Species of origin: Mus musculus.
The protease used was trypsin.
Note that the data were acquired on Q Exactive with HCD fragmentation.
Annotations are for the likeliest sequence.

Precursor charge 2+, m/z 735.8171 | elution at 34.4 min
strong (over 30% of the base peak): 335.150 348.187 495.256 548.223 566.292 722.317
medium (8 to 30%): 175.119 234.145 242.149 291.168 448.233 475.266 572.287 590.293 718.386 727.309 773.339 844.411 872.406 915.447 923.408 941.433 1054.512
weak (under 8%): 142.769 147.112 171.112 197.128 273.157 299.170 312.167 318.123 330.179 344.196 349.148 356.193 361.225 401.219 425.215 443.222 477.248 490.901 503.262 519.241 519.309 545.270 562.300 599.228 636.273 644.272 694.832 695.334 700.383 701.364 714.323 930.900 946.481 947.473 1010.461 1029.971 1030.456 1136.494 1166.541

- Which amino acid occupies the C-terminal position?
  Arginine, R.

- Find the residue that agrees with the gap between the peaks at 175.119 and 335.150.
  Delta = 160.031; match: cysteine (C) with carbamidomethylation (residue mass 160.031).

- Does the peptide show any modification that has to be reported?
  Yes; carbamidomethylation on C3, trioxidation on C9 and carbamidomethylation on C11.

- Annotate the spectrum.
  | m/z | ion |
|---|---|
| 175.119 | y1 +R |
| 335.150 | y2 +C[Carbamidomethyl] |
| 448.233 | y3 +I |
| 599.228 | y4 +C[Trioxidation] |
| 923.408 | y7 +PQV |
| 1166.541 | y9 +SR |
| 548.223 | b5 |
| 773.339 | b7 +PQ |
| 872.406 | b8 +V |
| 1136.494 | b10 +C[Trioxidation]I |
| 318.123 | y2-NH3 |
| 844.411 | a8 |
| 727.309 | precursor-NH3(2+) |

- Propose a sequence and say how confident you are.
  GSC[Carbamidomethyl]SRPQVC[Trioxidation]IC[Carbamidomethyl]R (fairly confident, 90%)

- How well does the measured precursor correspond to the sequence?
  The computed m/z is 735.8160; the error is therefore +1.6 ppm.

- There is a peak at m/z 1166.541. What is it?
  What appears at m/z 1166.541 is y9, namely the last 9 residues (SRPQVCICR), charge 1+.

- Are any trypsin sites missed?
  The peptide contains none.

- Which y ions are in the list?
  y1, y2, y3, y4, y7 and y9.